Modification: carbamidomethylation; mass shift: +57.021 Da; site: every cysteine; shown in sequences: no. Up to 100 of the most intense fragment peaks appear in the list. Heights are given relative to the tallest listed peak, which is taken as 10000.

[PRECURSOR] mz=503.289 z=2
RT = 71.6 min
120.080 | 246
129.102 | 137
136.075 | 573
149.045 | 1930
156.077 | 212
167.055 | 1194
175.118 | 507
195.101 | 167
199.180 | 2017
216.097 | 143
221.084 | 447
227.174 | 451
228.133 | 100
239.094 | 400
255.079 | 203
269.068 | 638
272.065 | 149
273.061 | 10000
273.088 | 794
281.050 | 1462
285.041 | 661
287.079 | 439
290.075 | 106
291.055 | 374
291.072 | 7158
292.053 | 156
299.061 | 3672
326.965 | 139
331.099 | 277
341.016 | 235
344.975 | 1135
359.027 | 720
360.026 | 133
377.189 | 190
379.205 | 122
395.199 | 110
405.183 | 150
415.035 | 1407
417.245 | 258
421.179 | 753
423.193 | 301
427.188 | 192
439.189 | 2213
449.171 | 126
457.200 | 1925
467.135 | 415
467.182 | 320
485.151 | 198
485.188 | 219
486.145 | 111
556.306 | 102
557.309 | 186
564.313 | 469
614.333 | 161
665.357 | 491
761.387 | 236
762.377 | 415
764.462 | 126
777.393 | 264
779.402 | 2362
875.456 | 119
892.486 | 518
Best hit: LLNTFLER, probability 0.99
Monoisotopic mass: 1004.5655 Da; Backbone bonds with an ion: 6 of 7; Protein match: Cytoplasmic dynein 1 heavy chain 1 (DYNC1H1, Q14204); Location: 4264-4271; Species: Homo sapiens; Order not shown by the fragments: L6-E7
Peak identities:
120.080	imm. F
175.118	y1
199.180	a2
227.174	b2
417.245	y3
564.313	y4
665.357	y5
761.387	y6-H2O
762.377	y6-NH3
779.402	y6
875.456	y7-NH3
892.486	y7

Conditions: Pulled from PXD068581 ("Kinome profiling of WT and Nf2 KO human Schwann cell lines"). Sample: Homo sapiens. Conditions of this sample: strain: hTERT ipn02.3 2lambda Schwann cell line; material: cultured Schwann cells; genotype: NF2 knockout; clone: NF2 knockout clone 3; medium: DMEM with 10% fetal bovine serum; extract: multiplexed kinase inhibitor bead (MIB) enrichment. Protease: trypsin. Measured on Q Exactive HF (HCD).